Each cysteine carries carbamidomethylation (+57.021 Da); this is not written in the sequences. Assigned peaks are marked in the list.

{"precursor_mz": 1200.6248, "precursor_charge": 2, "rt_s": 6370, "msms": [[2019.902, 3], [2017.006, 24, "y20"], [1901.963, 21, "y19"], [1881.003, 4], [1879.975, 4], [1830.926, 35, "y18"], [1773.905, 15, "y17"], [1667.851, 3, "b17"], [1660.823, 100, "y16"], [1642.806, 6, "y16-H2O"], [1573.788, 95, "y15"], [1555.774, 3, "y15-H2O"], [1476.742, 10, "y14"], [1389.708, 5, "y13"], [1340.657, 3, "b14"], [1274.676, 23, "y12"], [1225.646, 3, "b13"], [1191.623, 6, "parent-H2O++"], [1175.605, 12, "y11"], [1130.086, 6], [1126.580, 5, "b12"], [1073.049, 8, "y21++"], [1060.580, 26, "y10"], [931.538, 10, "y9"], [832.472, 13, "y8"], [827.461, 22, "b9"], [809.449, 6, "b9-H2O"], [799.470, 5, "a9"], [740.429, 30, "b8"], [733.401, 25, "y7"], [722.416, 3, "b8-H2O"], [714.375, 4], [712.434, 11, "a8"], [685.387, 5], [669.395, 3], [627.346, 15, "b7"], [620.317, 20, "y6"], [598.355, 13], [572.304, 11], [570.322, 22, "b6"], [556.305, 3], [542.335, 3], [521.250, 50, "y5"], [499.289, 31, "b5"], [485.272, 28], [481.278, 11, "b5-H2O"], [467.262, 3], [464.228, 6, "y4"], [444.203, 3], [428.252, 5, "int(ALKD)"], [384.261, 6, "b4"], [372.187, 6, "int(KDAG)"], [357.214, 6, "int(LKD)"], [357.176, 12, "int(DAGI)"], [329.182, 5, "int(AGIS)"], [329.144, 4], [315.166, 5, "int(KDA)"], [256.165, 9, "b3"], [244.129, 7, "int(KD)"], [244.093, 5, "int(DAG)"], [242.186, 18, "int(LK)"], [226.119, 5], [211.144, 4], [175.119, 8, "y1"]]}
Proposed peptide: AALKDAGISPSDVDEVVLVGGMTR
Certainty: near certain
Formula: C102H174N28O36S | Calculated monoisotopic mass: 2399.2366 Da | Residues the ladder does not order: A1-L3, G21-T23

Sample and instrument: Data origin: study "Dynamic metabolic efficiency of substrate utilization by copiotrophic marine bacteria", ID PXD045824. The study's record names Alteromonas macleodii and Ruegeria pomeroyi DSS-3. Sample details: strain: DSS-3; material: cells; medium: glucose + acetate. Protease for the digest: trypsin. Acquisition instrument: Orbitrap Fusion.